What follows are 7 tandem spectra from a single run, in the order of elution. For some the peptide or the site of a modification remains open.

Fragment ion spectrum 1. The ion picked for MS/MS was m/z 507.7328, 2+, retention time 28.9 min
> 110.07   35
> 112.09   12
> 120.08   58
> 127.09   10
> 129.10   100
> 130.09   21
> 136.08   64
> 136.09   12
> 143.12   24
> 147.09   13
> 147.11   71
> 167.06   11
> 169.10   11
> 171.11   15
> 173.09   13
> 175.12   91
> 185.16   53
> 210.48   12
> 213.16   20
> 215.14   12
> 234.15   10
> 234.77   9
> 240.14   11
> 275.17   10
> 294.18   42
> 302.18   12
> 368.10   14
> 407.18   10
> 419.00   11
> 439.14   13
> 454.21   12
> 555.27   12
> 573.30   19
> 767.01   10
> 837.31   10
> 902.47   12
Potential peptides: unassigned

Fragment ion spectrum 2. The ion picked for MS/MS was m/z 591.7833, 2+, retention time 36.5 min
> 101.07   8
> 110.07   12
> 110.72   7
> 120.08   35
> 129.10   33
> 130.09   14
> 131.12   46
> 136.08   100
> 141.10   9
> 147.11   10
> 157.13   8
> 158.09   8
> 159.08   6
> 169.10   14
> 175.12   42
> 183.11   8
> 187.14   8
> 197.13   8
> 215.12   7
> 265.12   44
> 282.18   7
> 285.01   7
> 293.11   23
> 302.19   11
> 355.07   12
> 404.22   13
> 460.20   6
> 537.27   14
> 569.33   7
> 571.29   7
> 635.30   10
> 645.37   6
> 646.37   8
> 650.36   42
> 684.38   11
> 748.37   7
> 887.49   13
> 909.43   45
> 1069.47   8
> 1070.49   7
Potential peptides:
#1 LC[Carbamidomethyl]SGDIGFSAR 85%
Modifications: carbamidomethylation on C2
Mass error: +1.8 ppm
Cleavages seen: 5 of 10
Annotated peaks:
> 101.07   8 <none>
> 110.07   12 <none>
> 110.72   7 <none>
> 120.08   35 <imm. F>
> 129.10   33 <none>
> 130.09   14 <none>
> 131.12   46 <none>
> 136.08   100 <none>
> 141.10   9 <none>
> 147.11   10 <none>
> 157.13   8 <none>
> 158.09   8 <y1-NH3>
> 159.08   6 <none>
> 169.10   14 <none>
> 175.12   42 <y1>
> 183.11   8 <none>
> 187.14   8 <none>
> 197.13   8 <none>
> 215.12   7 <none>
> 265.12   44 <none>
> 282.18   7 <none>
> 285.01   7 <none>
> 293.11   23 <none>
> 302.19   11 <none>
> 355.07   12 <none>
> 404.22   13 <none>
> 460.20   6 <none>
> 537.27   14 <y5>
> 569.33   7 <none>
> 571.29   7 <none>
> 635.30   10 <none>
> 645.37   6 <none>
> 646.37   8 <none>
> 650.36   42 <y6>
> 684.38   11 <none>
> 748.37   7 <none>
> 887.49   13 <none>
> 909.43   45 <y9>
> 1069.47   8 <y10>
> 1070.49   7 <none>

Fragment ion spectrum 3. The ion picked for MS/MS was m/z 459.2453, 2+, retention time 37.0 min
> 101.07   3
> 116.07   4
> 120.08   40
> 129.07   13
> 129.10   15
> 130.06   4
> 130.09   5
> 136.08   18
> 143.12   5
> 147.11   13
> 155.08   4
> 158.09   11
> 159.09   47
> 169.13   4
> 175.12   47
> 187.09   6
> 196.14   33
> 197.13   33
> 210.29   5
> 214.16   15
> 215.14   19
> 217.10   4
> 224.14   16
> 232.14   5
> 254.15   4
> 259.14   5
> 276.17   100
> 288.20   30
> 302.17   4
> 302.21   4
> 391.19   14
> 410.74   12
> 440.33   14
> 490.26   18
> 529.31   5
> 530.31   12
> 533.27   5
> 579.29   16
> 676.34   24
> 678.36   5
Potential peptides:
#1 QLWVDTR 95%
Modifications: none
Mass error: -0.7 ppm
Cleavages seen: 5 of 6
Annotated peaks:
> 101.07   3 <a1>
> 116.07   4 <none>
> 120.08   40 <none>
> 129.07   13 <none>
> 129.10   15 <none>
> 130.06   4 <none>
> 130.09   5 <none>
> 136.08   18 <none>
> 143.12   5 <none>
> 147.11   13 <none>
> 155.08   4 <none>
> 158.09   11 <y1-NH3>
> 159.09   47 <imm. W>
> 169.13   4 <none>
> 175.12   47 <y1>
> 187.09   6 <none>
> 196.14   33 <none>
> 197.13   33 <none>
> 210.29   5 <none>
> 214.16   15 <a2>
> 215.14   19 <none>
> 217.10   4 <none>
> 224.14   16 <b2-H2O>
> 232.14   5 <none>
> 254.15   4 <none>
> 259.14   5 <y2-NH3>
> 276.17   100 <y2>
> 288.20   30 <none>
> 302.17   4 <none>
> 302.21   4 <none>
> 391.19   14 <y3>
> 410.74   12 <none>
> 440.33   14 <none>
> 490.26   18 <y4>
> 529.31   5 <none>
> 530.31   12 <none>
> 533.27   5 <none>
> 579.29   16 <none>
> 676.34   24 <y5>
> 678.36   5 <none>

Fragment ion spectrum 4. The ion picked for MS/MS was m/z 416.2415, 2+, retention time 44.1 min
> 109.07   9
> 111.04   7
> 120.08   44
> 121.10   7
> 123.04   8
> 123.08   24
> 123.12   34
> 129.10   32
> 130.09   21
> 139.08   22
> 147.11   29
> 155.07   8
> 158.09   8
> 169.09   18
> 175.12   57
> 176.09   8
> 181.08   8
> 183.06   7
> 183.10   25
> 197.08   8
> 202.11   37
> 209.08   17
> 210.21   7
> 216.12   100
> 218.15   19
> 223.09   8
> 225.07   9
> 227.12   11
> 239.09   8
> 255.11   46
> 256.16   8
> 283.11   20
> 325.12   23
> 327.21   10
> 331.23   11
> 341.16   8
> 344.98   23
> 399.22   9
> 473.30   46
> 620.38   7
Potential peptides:
#1 NPFAALAK 85%
Modifications: none
Mass error: +4.1 ppm
Cleavages seen: 5 of 7
Annotated peaks:
> 109.07   9 <none>
> 111.04   7 <none>
> 120.08   44 <imm. F>
> 121.10   7 <none>
> 123.04   8 <none>
> 123.08   24 <none>
> 123.12   34 <none>
> 129.10   32 <y1-H2O>
> 130.09   21 <y1-NH3>
> 139.08   22 <none>
> 147.11   29 <y1>
> 155.07   8 <none>
> 158.09   8 <none>
> 169.09   18 <none>
> 175.12   57 <none>
> 176.09   8 <none>
> 181.08   8 <none>
> 183.06   7 <none>
> 183.10   25 <none>
> 197.08   8 <none>
> 202.11   37 <none>
> 209.08   17 <none>
> 210.21   7 <none>
> 216.12   100 <none>
> 218.15   19 <y2>
> 223.09   8 <none>
> 225.07   9 <none>
> 227.12   11 <none>
> 239.09   8 <none>
> 255.11   46 <none>
> 256.16   8 <internal AAL>
> 283.11   20 <none>
> 325.12   23 <none>
> 327.21   10 <none>
> 331.23   11 <y3>
> 341.16   8 <b3-H2O>
> 344.98   23 <none>
> 399.22   9 <none>
> 473.30   46 <y5>
> 620.38   7 <y6>

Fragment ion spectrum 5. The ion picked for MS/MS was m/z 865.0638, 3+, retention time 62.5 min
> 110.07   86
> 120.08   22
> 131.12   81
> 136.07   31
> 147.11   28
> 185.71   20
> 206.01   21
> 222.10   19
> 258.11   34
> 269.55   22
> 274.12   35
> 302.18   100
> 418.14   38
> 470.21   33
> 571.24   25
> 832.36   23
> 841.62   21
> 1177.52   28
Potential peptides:
#1 LC[Carbamidomethyl]QEVAEHELAHSVSAFNTC[Carbamidomethyl]YK 60%
Annotated peaks:
> 110.07   86 <imm. H>
> 120.08   22 <imm. F>
> 131.12   81 <none>
> 136.07   31 <imm. Y>
> 147.11   28 <y1>
> 185.71   20 <none>
> 206.01   21 <none>
> 222.10   19 <none>
> 258.11   34 <internal QE>
> 269.55   22 <none>
> 274.12   35 <b2>
> 302.18   100 <none>
> 418.14   38 <none>
> 470.21   33 <y3>
> 571.24   25 <y4>
> 832.36   23 <y6>
> 841.62   21 <none>
> 1177.52   28 <none>

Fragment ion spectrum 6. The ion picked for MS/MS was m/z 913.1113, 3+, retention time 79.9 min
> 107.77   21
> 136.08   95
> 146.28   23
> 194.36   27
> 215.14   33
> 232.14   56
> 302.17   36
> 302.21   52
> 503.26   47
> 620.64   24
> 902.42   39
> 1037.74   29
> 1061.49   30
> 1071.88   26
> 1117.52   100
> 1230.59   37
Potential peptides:
#1 LPEPFRPESYQYLGSAAAQEVGDGR 60%
Annotated peaks:
> 107.77   21 <none>
> 136.08   95 <imm. Y>
> 146.28   23 <none>
> 194.36   27 <none>
> 215.14   33 <none>
> 232.14   56 <y2>
> 302.17   36 <none>
> 302.21   52 <none>
> 503.26   47 <y5>
> 620.64   24 <none>
> 902.42   39 <y9>
> 1037.74   29 <none>
> 1061.49   30 <none>
> 1071.88   26 <none>
> 1117.52   100 <y12>
> 1230.59   37 <y13>

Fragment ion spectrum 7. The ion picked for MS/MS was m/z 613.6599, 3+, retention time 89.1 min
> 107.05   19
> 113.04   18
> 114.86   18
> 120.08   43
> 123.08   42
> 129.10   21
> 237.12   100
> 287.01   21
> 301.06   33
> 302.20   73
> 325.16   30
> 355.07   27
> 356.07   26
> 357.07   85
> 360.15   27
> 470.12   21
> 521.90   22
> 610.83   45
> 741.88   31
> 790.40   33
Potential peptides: unassigned

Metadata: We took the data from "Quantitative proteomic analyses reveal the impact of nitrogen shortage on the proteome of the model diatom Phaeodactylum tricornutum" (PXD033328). The sample was sourced from Phaeodactylum tricornutum. Sample details: strain: Pt1 CCMP2561; material: cells; time: 7 days. For digestion, trypsin was used. The mass spectrometer used was Q Exactive HF, with HCD as the fragmentation method.